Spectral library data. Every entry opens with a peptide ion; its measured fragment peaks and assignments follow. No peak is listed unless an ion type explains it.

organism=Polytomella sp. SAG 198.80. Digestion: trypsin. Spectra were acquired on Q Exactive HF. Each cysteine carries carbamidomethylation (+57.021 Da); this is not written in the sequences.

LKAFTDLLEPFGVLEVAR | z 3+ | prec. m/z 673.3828
120.081 (55) <immonium F>
171.112 (15) <int VA>
175.119 (44) <y1>
191.118 (17) <int AF-CO>
199.180 (19) <int LL-CO>
215.139 (22) <int LE-CO>
217.081 (12) <int TD>
219.112 (22) <int AF>
227.175 (23) <int LL>
243.134 (32) <int LE>
302.149 (35) <int PFG>
340.186 (31) <int LEP>
345.223 (57) <y3>
401.218 (45) <int PFGV>
474.265 (84) <y4>
494.281 (101) <y9++>
550.287 (53) <y10-NH3++>
587.350 (378) <y5>
676.364 (82) <b6>
743.438 (880) <y7>
789.449 (140) <b7>
890.510 (867) <y8>
902.525 (152) <b8>
987.559 (999) <y9>
P(correct): 99%

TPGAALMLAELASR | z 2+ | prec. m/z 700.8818
155.081 (13) <int PG>
171.112 (26) <a2>
175.119 (12) <y1>
199.107 (17) <b2>
226.118 (45) <int PGA>
238.119 (12) <b3-H2O>
256.129 (39) <b3>
297.155 (69) <int PGAA>
299.171 (23) <a4>
309.155 (16) <b4-H2O>
314.173 (11) <int LAE>
316.166 (11) <int ALM>
327.166 (33) <b4>
333.187 (14) <y3>
380.192 (51) <b5-H2O>
398.203 (36) <b5>
410.240 (47) <int PGAAL>
446.272 (62) <y4>
483.292 (26) <a6>
493.274 (47) <b6-H2O>
511.288 (19) <b6>
541.280 (22) <int PGAALM>
575.314 (47) <y5>
629.329 (17) <y6-NH3>
642.331 (11) <b7>
646.350 (265) <y6>
650.359 (43) <y13++>
759.434 (507) <y7>
890.474 (999) <y8>
1003.559 (901) <y9>
1074.595 (895) <y10>
1145.631 (246) <y11>
1202.653 (972) <y12>
P(correct): 99%

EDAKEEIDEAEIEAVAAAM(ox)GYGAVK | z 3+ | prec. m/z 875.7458
147.113 (32) <y1>
228.135 (34) <int GAV>
374.238 (33) <y4>
530.224 (44) <b9++>
555.243 (32) <b5-H2O>
565.745 (100) <b10++>
573.251 (61) <b5>
594.323 (201) <y6>
618.311 (46) <y13-H2O++>
630.266 (217) <b11++>
677.357 (57) <y7-CH4SO>
686.812 (47) <b12++>
741.350 (154) <y7>
748.394 (82) <y8-CH4SO>
797.365 (84) <b7-H2O>
812.389 (290) <y8>
819.430 (214) <y9-CH4SO>
883.429 (377) <y9>
954.466 (611) <y10>
1041.435 (118) <b9-H2O>
1053.534 (212) <y11>
1059.447 (184) <b9>
1130.476 (153) <b10>
1241.502 (151) <b11-H2O>
1253.616 (133) <y13>
1259.523 (999) <b11>
P(correct): 99%